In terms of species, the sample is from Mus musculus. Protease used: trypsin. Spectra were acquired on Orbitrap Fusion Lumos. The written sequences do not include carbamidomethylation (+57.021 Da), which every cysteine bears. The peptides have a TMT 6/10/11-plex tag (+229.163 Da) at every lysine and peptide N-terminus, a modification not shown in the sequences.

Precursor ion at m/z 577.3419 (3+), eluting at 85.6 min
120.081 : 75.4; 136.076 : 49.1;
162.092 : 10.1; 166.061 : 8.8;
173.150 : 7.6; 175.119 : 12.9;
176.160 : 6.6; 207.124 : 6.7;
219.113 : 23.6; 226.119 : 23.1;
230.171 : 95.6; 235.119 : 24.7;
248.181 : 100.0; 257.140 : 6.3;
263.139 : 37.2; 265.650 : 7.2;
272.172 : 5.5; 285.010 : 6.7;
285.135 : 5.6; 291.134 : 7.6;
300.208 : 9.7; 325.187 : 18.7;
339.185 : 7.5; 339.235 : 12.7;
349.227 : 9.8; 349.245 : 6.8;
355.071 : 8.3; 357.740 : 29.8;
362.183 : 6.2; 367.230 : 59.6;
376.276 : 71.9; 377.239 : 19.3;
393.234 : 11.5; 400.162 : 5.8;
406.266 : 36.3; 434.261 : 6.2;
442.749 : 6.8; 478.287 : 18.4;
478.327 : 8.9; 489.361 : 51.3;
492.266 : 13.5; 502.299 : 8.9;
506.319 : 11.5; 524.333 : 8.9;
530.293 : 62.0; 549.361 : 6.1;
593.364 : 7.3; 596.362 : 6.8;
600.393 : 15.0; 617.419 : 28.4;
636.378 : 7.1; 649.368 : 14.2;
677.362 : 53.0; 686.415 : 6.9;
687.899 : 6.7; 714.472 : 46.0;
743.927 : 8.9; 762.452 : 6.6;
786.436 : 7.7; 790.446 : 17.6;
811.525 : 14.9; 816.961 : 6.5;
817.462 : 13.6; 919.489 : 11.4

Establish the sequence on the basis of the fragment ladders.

The 3+ precursor ion, m/z 577.3419, has neutral mass 1729.004 Da.

Series: y; read from: C-terminus; start: water plus a proton (19.018):
y1 376.276: +357.258 = K(+229.16)
y2 489.361: +113.085 = L/I
y3 617.419: +128.058 = Q
y4 714.472: +97.053 = P
y5 811.525: +97.053 = P
Step from the final y ion to the whole peptide (MH+): 918.49 = a gap that this step does not resolve

b series from the N-terminal end, starting value H+ (1.007):
b1 367.230: +366.223 = H with the terminal +229.16
b2 530.293: +163.063 = Y
b3 677.362: +147.069 = F
b4 790.446: +113.084 = L/I
b5 919.489: +129.043 = E

The peptide assignment is HYFLEPPQLK, for which the calculated mass is 1728.997 Da. The masses do not tell L from I, so that choice is not read from the ladders.

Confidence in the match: confident
What each peak is:
tag ion	230.171
F immonium	120.081
y1	376.276
b2	530.293
b1	367.230
b3	677.362
y2	489.361
Y immonium	136.076
y4	714.472
y5^2+	406.266
y4^2+	357.740
y3	617.419
internal PQ	226.119
b4	790.446
y3-NH3	600.393
y5	811.525
a3	649.368
a1	339.235
b5	919.489
y4-NH3^2+	349.227
a2	502.299
b3^2+	339.185
b2^2+	265.650
a4	762.452